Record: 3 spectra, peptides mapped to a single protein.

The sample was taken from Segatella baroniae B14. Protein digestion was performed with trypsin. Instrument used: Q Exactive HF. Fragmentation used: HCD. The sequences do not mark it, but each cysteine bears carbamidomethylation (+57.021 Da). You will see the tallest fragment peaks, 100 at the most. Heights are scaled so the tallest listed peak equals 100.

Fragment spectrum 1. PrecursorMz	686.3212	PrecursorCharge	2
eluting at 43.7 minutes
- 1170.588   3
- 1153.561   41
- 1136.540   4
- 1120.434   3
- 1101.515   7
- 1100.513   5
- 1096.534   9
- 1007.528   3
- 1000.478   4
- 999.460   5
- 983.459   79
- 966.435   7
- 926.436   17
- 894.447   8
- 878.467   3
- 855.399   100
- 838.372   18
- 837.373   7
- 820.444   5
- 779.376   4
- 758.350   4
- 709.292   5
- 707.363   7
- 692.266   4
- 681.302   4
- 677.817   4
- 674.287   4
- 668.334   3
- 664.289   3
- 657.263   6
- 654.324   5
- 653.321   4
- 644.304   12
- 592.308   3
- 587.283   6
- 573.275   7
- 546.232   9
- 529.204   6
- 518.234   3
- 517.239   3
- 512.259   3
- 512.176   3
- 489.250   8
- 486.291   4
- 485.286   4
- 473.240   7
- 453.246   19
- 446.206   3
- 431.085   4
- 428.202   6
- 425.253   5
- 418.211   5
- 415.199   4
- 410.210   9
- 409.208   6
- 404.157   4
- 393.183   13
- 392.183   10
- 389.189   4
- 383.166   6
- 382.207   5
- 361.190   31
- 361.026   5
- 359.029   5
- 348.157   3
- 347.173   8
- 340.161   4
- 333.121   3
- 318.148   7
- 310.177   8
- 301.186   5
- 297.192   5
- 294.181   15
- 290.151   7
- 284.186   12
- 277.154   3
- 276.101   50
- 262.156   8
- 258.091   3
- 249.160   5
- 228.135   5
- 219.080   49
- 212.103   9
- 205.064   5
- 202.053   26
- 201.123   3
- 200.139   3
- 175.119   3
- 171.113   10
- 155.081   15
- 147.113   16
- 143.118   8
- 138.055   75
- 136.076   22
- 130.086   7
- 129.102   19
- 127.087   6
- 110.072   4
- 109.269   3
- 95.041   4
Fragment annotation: 147.113 is y1 +K, 310.177 is y2 +Y, 473.240 is y3 +Y, 587.283 is y4 +N, 644.304 is y5 +G, 758.350 is y6 +N, 855.399 is y7 +P, 428.202 is y7^2, 926.436 is y8 +A, 983.459 is y9 +G, 1096.534 is y10 +I, 1153.561 is y11 +G, 219.080 is b2 +AM(+15.99), 276.101 is b3 +G, 389.189 is b4 +I, 446.206 is b5 +G, 517.239 is b6 +A, 129.102 is y1-H2O, 130.086 is y1-NH3, 838.372 is y7-NH3, 966.435 is y9-NH3, 1136.540 is y11-NH3, 155.081 is b2-CH4SO, 212.103 is b3-CH4SO, 258.091 is b3-H2O, 382.207 is b5-CH4SO, 453.246 is b6-CH4SO, 361.190 is a4, 418.211 is a5, 489.250 is a6, 654.324 is parent-CH4SO^2, 143.118 is internal GI-CO, 171.113 is internal GI, 205.064 is internal M(+15.99)G, 228.135 is internal GIG, 318.148 is internal M(+15.99)GI, 340.161 is internal GAPN, 383.166 is internal PNGN, 546.232 is internal PNGNY, 709.292 is internal PNGNYY, 136.076 is Y immonium
Ranking:
#1 AM(+15.99)GIGAPNGNYYK, probability 99%

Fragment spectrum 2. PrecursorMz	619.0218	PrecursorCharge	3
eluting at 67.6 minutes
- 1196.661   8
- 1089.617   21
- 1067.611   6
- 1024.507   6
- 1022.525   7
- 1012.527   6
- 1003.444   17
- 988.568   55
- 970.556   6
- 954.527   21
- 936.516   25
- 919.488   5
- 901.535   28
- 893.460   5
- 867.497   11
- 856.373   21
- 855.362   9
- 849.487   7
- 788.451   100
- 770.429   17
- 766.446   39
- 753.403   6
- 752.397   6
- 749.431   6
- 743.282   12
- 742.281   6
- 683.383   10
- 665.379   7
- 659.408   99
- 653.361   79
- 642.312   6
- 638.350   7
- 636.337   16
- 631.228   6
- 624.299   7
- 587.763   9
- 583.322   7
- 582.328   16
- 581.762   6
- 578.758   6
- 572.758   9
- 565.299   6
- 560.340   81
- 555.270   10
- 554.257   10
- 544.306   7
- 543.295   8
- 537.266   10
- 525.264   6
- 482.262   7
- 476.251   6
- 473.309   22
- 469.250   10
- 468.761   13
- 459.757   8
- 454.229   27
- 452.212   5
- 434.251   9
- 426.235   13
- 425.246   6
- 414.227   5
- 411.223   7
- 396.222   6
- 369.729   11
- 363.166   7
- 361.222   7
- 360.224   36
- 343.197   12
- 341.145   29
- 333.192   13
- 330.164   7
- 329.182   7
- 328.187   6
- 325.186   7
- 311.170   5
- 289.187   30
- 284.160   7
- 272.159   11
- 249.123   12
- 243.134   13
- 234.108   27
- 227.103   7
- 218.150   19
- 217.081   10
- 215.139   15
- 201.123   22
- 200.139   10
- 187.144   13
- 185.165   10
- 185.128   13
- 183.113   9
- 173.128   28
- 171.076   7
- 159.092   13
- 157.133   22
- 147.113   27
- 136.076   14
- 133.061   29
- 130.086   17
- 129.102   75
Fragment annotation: 147.113 is y1 +K, 218.150 is y2 +A, 289.187 is y3 +A, 360.224 is y4 +A, 473.309 is y5 +L, 560.340 is y6 +S, 659.408 is y7 +V, 788.451 is y8 +E, 901.535 is y9 +L, 988.568 is y10 +S, 1089.617 is y11 +T, 185.128 is b2 +AL, 653.361 is b6, 766.446 is b7 +I, 867.497 is b8 +T, 434.251 is b8^2, 954.527 is b9 +S, 1067.611 is b10 +L, 1196.661 is b11 +E, 129.102 is y1-H2O, 130.086 is y1-NH3, 200.139 is y2-H2O, 201.123 is y2-NH3, 272.159 is y3-NH3, 343.197 is y4-NH3, 970.556 is y10-H2O, 636.337 is b6-NH3, 849.487 is b8-H2O, 425.246 is b8-H2O^2, 936.516 is b9-H2O, 468.761 is b9-H2O^2, 469.250 is b9-NH3^2, 157.133 is a2, 187.144 is internal IT-CO, 215.139 is internal IT, 227.103 is internal PE, 243.134 is internal LE, 311.170 is internal NIT-H2O, 329.182 is internal NIT, 330.164 is internal SLE, 341.145 is internal PEN, 454.229 is internal PENI, 642.312 is internal PENITS
Ranking:
#1 ALKPENITSLEVSLAAAK, probability 99%

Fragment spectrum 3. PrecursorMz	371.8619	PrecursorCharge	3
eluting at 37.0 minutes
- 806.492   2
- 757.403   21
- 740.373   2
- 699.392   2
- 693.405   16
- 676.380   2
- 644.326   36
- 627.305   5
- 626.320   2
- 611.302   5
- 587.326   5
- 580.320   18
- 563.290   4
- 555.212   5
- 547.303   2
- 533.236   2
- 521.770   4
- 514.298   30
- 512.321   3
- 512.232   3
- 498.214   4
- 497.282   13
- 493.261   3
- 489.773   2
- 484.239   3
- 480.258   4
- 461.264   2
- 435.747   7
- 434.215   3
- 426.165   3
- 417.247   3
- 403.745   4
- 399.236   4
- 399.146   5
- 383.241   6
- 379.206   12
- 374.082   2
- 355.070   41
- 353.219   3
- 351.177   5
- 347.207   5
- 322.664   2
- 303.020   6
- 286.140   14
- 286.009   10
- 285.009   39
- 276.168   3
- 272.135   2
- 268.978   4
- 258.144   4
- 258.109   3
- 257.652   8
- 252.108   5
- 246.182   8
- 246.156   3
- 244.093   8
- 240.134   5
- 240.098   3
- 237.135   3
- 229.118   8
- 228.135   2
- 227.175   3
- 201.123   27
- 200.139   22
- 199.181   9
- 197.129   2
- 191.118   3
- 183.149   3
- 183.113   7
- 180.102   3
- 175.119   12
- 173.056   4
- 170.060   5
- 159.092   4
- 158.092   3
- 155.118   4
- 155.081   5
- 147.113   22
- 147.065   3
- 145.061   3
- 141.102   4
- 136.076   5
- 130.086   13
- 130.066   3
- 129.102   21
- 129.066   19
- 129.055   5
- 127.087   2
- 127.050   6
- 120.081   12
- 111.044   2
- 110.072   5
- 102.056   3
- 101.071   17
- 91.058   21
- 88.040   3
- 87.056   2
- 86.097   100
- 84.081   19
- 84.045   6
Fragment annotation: 147.113 is y1 +K, 246.182 is y2 +V, 383.241 is y3 +H, 497.282 is y4 +N, 322.664 is y5^2 +M(+15.99), 757.403 is y6 +L, 379.206 is y6^2, 435.747 is y7^2 +L, 493.261 is y8^2 +D, 521.770 is y9^2 +G, 129.066 is b2 +AG, 244.093 is b3 +D, 484.239 is b9^2, 129.102 is y1-H2O, 130.086 is y1-NH3, 480.258 is y4-NH3, 580.320 is y5-CH4SO, 693.405 is y6-CH4SO, 740.373 is y6-NH3, 347.207 is y6-CH4SO^2, 806.492 is y7-CH4SO, 461.264 is y8-CH4SO^2, 489.773 is y9-CH4SO^2, 101.071 is a2, 286.140 is internal GDL, 351.177 is internal NHV, 399.146 is internal M(+15.99)NH, 498.214 is internal M(+15.99)NHV, 512.232 is internal LM(+15.99)NH, 84.081 is K-NH3 immonium, 86.097 is L/I immonium, 87.056 is N immonium, 88.040 is D immonium, 110.072 is H immonium
Ranking:
#1 AGDLLM(+15.99)NHVK, probability 99%

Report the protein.
Glucokinase (glcK, D8DZL8).

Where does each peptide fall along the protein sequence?
AMGIGAPNGNYYK (71-83), ALKPENITSLEVSLAAAK (220-237), AGDLLMNHVK (278-287).

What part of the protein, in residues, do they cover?
41/326 residues (13%).